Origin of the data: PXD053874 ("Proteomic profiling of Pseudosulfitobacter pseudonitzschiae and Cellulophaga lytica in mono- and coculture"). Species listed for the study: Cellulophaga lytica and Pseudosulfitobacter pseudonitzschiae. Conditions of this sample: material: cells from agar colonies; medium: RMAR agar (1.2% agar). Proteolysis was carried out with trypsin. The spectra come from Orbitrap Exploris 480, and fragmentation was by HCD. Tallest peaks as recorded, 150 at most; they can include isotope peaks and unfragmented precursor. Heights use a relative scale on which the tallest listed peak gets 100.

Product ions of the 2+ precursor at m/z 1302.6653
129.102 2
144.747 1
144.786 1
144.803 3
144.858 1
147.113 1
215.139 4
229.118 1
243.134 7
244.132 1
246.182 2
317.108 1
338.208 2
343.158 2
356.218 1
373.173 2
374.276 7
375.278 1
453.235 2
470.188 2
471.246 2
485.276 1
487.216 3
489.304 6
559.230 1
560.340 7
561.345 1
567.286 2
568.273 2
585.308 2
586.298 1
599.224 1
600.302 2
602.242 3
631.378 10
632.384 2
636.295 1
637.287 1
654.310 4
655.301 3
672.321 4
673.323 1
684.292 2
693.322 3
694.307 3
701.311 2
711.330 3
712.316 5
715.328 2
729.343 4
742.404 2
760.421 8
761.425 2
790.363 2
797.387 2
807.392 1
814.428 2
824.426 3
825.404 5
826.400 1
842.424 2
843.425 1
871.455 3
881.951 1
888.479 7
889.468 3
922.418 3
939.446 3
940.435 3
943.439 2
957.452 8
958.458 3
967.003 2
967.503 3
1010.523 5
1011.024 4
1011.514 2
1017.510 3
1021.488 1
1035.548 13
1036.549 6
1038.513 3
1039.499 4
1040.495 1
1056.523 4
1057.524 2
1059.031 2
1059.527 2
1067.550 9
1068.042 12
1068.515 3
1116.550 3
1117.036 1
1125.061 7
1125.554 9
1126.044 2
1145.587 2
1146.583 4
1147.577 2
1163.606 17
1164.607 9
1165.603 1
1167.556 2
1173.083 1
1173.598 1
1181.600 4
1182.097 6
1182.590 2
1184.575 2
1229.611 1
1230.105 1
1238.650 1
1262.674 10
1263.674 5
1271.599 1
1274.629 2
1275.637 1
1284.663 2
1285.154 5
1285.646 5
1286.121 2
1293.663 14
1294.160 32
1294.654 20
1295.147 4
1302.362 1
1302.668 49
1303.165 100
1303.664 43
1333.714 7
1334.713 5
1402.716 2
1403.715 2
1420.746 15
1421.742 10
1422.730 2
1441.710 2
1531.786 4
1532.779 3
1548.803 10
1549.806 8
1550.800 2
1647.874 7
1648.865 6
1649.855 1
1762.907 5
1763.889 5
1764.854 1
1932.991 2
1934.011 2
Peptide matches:
1. ELIDNSGLDVQSAVQFQEAADKVK	0.99
Cleavages seen: 22 of 23; From protein: Succinate--CoA ligase [ADP-forming] subunit beta (sucC, F0RFX9); Stretches of unproven order: E1-L2
Assigned peaks:
ion	m/z
y1-H2O	129.10
y1	147.11
a2	215.14
int. ID	229.12
b2	243.13
int. DK	244.13
y2	246.18
int. DNS	317.11
b3-H2O	338.21
b3	356.22
int. SGLD	373.17
y3	374.28
y3 M+1	375.28
b4-H2O	453.24
b4	471.25
y4	489.30
y5	560.34
y5 M+1	561.35
y6	631.38
y6 M+1	632.38
b6-H2O	654.31
b6	672.32
b6 M+1	673.32
b7-H2O	711.33
b7-NH3	712.32
b7	729.34
y7-H2O	742.40
y7	760.42
y7 M+1	761.43
a8	814.43
b8-NH3	825.40
b8-NH3 M+1	826.40
b8	842.42
b8 M+1	843.43
y8-NH3	871.46
y16^2+	881.95
y8	888.48
b9-H2O	939.45
b9-NH3	940.44
b9	957.45
b9 M+1	958.46
y18^2+	967.00
y18^2+ M+1	967.50
y19^2+	1010.52
y19^2+ M+1	1011.02
y9	1035.55
y9 M+1	1036.55
b10-H2O	1038.51
b10-NH3	1039.50
b10-NH3 M+1	1040.50
b10	1056.52
b10 M+1	1057.52
y20-NH3^2+	1059.03
y20-NH3^2+ M+1	1059.53
y20^2+	1067.55
y21-NH3^2+	1116.55
y21^2+	1125.06
y21^2+ M+1	1125.55
y10-H2O	1145.59
y10-NH3	1146.58
y10-NH3 M+1	1147.58
y10	1163.61
y10 M+1	1164.61
y10 M+2	1165.60
b11-NH3	1167.56
y22-NH3^2+	1173.08
y22^2+	1181.60
y22^2+ M+1	1182.10
y22^2+ M+2	1182.59
b11	1184.58
b23^2+	1229.61
b23^2+ M+1	1230.11
y11	1262.67
y11 M+1	1263.67
prec-H2O^2+	1293.66
prec-NH3^2+	1294.16
prec-NH3^2+ M+1	1294.65
prec-NH3^2+ M+2	1295.15
prec^2+	1302.67
prec^2+ M+1	1303.17
prec^2+ M+2	1303.66
y12	1333.71
y12 M+1	1334.71
y13	1420.75
y13 M+1	1421.74
b14	1441.71
y14-NH3	1531.79
y14-NH3 M+1	1532.78
y14	1548.80
y14 M+1	1549.81
y14 M+2	1550.80
y15	1647.87
y15 M+1	1648.87
y15 M+2	1649.86
y16	1762.91
y18	1932.99